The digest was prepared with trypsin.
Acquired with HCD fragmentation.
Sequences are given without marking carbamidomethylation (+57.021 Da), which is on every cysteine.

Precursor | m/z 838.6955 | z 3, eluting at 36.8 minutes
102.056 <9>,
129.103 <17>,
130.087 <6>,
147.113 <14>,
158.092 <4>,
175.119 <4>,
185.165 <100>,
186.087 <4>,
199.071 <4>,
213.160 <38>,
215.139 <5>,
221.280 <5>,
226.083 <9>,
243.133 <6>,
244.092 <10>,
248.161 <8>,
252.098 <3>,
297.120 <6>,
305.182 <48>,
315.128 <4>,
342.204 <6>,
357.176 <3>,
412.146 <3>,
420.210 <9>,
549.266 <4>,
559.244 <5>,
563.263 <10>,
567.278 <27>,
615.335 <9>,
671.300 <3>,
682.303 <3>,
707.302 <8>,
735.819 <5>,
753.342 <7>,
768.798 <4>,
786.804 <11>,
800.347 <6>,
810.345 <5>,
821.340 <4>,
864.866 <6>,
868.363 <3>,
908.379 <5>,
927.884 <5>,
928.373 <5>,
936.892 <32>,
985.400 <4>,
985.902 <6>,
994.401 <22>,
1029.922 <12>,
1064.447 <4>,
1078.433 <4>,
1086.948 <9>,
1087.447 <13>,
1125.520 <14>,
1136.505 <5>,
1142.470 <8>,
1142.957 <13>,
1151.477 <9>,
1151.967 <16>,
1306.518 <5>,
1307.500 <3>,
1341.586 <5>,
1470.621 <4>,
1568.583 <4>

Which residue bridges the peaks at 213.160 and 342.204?
The peaks are 129.044 apart, matching glutamate (E) with residue mass 129.043.

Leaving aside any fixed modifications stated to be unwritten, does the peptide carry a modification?
Yes (deamidation on N20).

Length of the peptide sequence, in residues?
The peptide has 23 residues.

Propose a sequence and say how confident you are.
1. VIENADGSEEETDTRDADFN[Deamidated]GTK (almost certain, 99%)

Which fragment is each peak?
  102.056 immonium E
  129.103 y1-H2O
  130.087 y1-NH3
  147.113 y1
  158.092 internal NA-CO
  185.165 a2
  186.087 internal NA
  213.160 b2
  215.139 internal IE-CO
  226.083 internal EN-H2O
  243.133 internal IE
  244.092 internal EN
  248.161 y2
  297.120 internal ENA-H2O
  305.182 y3
  315.128 internal ENA
  342.204 b3
  357.176 internal IEN
  420.210 y4
  549.266 y5-H2O
  563.263 y10++
  567.278 y5
  671.300 y12++
  682.303 y6
  735.819 y13++
  753.342 y7
  800.347 y14++
  864.866 y15++
  868.363 y8
  908.379 y16++
  927.884 y17-H2O++
  928.373 y17-NH3++
  936.892 y17++
  985.400 y18-H2O++
  985.902 y18-H2O++ iso1
  994.401 y18++
  1029.922 y19++
  1078.433 y20-NH3++
  1086.948 y20++
  1087.447 y20++ iso1
  1125.520 y10
  1142.470 y21-H2O++
  1142.957 y21-NH3++
  1341.586 y12

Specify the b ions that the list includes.
b2 and b3.

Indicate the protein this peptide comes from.
Myosin-11 (MYH11, P35749), residues 1947 to 1969.

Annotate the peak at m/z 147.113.
The annotation at m/z 147.113 is y1, which stands for the last residue (K), charge 1+.